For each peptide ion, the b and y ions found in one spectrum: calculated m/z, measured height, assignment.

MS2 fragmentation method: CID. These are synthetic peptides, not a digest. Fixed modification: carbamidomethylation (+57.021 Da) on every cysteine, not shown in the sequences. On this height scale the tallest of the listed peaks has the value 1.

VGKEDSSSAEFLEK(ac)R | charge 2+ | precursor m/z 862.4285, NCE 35
- [345.224 0.39] y2
- [395.682 0.05] b8^2+
- [414.235 0.30] b4
- [431.201 0.05] b9^2+
- [467.753 0.05] y7^2+
- [474.267 0.33] y3
- [495.722 0.03] b10^2+
- [511.269 0.08] y8^2+
- [529.262 0.55] b5
- [569.257 0.11] b11^2+
- [587.351 0.43] y4
- [598.301 0.12] y10^2+
- [616.294 0.24] b6
- [625.799 0.10] b12^2+
- [655.815 0.12] y11^2+
- [690.320 0.06] b13^2+
- [703.326 0.26] b7
- [720.336 0.09] y12^2+
- [734.420 0.83] y5
- [775.373 0.07] b14^2+
- [784.384 0.81] y13^2+
- [790.358 0.24] b8
- [812.894 0.68] y14^2+
- [934.499 0.38] y7
- [990.437 0.41] b10
- [1021.531 0.66] y8
- [1108.563 0.58] y9
- [1137.506 0.24] b11
- [1195.595 1.00] y10
- [1250.590 0.29] b12
- [1310.622 0.58] y11
- [1379.633 0.33] b13
- [1439.665 0.58] y12
- [1549.738 0.17] b14

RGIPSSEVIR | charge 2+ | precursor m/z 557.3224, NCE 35
- [175.119 0.32] y1
- [214.130 0.03] b2
- [256.153 0.02] b5^2+
- [288.203 0.06] y2
- [299.669 0.11] b6^2+
- [327.214 0.10] b3
- [364.190 0.02] b7^2+
- [387.271 0.58] y3
- [394.219 0.08] y7^2+
- [413.725 0.05] b8^2+
- [424.267 0.03] b4
- [450.761 0.03] y8^2+
- [470.267 0.10] b9^2+
- [479.272 0.10] y9^2+
- [511.299 0.11] b5
- [516.314 0.05] y4
- [598.331 0.08] b6
- [603.346 0.06] y5
- [690.378 0.06] y6
- [727.373 1.00] b7
- [787.431 0.58] y7
- [826.442 0.60] b8
- [900.515 0.15] y8
- [939.526 0.71] b9
- [957.536 0.52] y9

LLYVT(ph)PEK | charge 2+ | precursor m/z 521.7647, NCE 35
- [227.175 0.26] b2
- [277.615 0.01] y4^2+
- [327.149 0.01] y5^2+
- [373.208 0.04] y3
- [390.239 0.08] b3
- [408.681 0.13] y6^2+
- [465.223 0.02] y7^2+
- [489.307 0.19] b4
- [554.222 0.07] y4
- [653.291 0.15] y5
- [670.321 0.01] b5
- [816.354 1.00] y6
- [929.438 0.03] y7

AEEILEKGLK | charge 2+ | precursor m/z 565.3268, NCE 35
- [201.087 0.18] b2
- [260.197 0.05] y2
- [317.218 0.13] y3
- [330.130 0.23] b3
- [344.224 0.01] y6^2+
- [400.766 0.07] y7^2+
- [407.221 0.03] b7^2+
- [435.732 0.03] b8^2+
- [443.214 0.12] b4
- [445.313 0.23] y4
- [465.287 0.54] y8^2+
- [492.274 0.02] b9^2+
- [529.808 0.14] y9^2+
- [556.298 1.00] b5
- [574.356 0.17] y5
- [685.340 0.08] b6
- [687.440 0.50] y6
- [800.524 0.35] y7
- [813.435 0.03] b7
- [870.457 0.06] b8
- [929.567 0.30] y8
- [983.541 0.17] b9

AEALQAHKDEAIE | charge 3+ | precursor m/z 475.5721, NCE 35
- [148.060 0.06] y1
- [201.087 0.17] b2
- [261.145 0.01] y2
- [272.124 0.02] b3
- [385.208 0.01] b4
- [421.206 0.01] y7^2+
- [456.725 0.06] y8^2+
- [461.224 0.02] y4
- [520.754 0.03] y9^2+
- [547.267 0.01] b10^2+
- [577.296 0.16] y10^2+
- [582.786 0.13] b11^2+
- [584.304 0.02] b6
- [612.815 1.00] y11^2+
- [639.328 0.51] b12^2+
- [677.336 0.11] y12^2+

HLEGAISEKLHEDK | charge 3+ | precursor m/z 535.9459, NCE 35
- [251.150 0.45] b2
- [262.140 0.32] y2
- [311.171 0.01] b6^2+
- [321.166 0.03] y5^2+
- [354.687 0.03] b7^2+
- [380.193 0.07] b3
- [385.214 0.11] y6^2+
- [391.182 0.09] y3
- [419.209 0.02] b8^2+
- [437.214 0.06] b4
- [449.735 0.04] y7^2+
- [483.256 0.04] b9^2+
- [493.251 0.31] y8^2+
- [508.251 0.48] b5
- [528.241 0.24] y4
- [549.793 0.03] y9^2+
- [585.312 0.05] y10^2+
- [608.328 0.17] b11^2+
- [613.822 0.12] y11^2+
- [621.336 0.28] b6
- [641.325 0.33] y5
- [672.849 0.55] b12^2+
- [678.344 1.00] y12^2+
- [708.367 0.13] b7
- [730.362 0.97] b13^2+
- [734.886 0.83] y13^2+
- [769.420 0.12] y6
- [837.410 0.20] b8
- [898.463 0.06] y7
- [965.505 0.11] b9
- [985.495 0.13] y8
- [1078.589 0.03] b10
- [1098.579 0.02] y9

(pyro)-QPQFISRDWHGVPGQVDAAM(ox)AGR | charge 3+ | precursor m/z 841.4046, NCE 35
- [337.151 0.04] b3
- [354.161 0.01] y7^2+
- [450.213 0.01] y4
- [478.235 0.03] b8^2+
- [484.219 0.04] b4
- [496.235 0.06] y10^2+
- [521.250 0.02] y5
- [544.761 0.10] y11^2+
- [571.275 0.01] b9^2+
- [592.287 0.10] y6
- [594.296 0.01] y12^2+
- [597.303 0.03] b5
- [639.804 0.26] b10^2+
- [668.315 0.93] b11^2+
- [684.335 0.01] b6
- [691.336 0.06] y14^2+
- [707.314 0.12] y7
- [717.849 1.00] b12^2+
- [766.376 0.09] b13^2+
- [784.375 0.21] y15^2+
- [794.886 0.02] b14^2+
- [806.383 0.06] y8
- [858.916 0.04] b15^2+
- [908.450 0.05] b16^2+
- [919.939 0.02] y17^2+
- [934.441 0.02] y9
- [955.463 0.31] b8
- [963.455 0.06] y18^2+
- [965.963 0.12] b17^2+
- [991.463 0.06] y10
- [1001.482 0.03] b18^2+
- [1019.997 0.02] y19^2+
- [1037.000 0.02] b19^2+
- [1088.515 0.91] y11
- [1110.518 0.01] b20^2+
- [1141.542 0.09] b9
- [1157.561 0.01] y21^2+
- [1174.547 0.02] b22^2+
- [1187.584 0.02] y12
- [1244.605 0.10] y13
- [1278.601 0.05] b10
- [1335.623 0.02] b11
- [1434.691 0.16] b12